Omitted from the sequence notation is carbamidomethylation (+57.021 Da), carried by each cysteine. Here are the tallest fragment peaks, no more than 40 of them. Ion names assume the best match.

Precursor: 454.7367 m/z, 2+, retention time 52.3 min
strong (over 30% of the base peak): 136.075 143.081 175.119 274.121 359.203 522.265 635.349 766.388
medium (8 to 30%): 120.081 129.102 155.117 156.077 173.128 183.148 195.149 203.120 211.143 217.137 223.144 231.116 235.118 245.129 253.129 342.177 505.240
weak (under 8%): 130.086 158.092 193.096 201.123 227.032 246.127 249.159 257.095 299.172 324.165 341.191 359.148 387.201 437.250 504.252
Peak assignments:
| m/z | ion |
|---|---|
| 175.119 | y1 +R |
| 359.203 | y3 +PS |
| 522.265 | y4 +Y |
| 635.349 | y5 +L |
| 766.388 | y6 +M |
| 143.081 | b1 +[Carbamyl]-V |
| 274.121 | b2 +M |
| 387.201 | b3 +L |
| 158.092 | y1-NH3 |
| 341.191 | y3-H2O |
| 342.177 | y3-NH3 |
| 504.252 | y4-H2O |
| 505.240 | y4-NH3 |
| 246.127 | a2 |
| 217.137 | internal-ML-CO |
| 245.129 | internal-ML |
| 136.075 | Y immonium |
Suggested sequence: [Carbamyl]-VMLYPSR
Probability correct: 90%
Modified residues: carbamylation on the N-terminus
Theoretical neutral mass: 907.4586 Da
Backbone bonds with an ion: 5 of 6
Organism: Homo sapiens
Neutral mass: 907.459 Da

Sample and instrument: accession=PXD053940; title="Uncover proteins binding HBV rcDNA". Sample origin: Homo sapiens. Sample conditions: strain: HepG2-NTCP-K7; material: cell extract; time: 5 min; extract: streptavidin bead pull-down, urea elution. Proteolytic enzyme: trypsin. Instrument used: Orbitrap Exploris 480. Fragmentation used: HCD.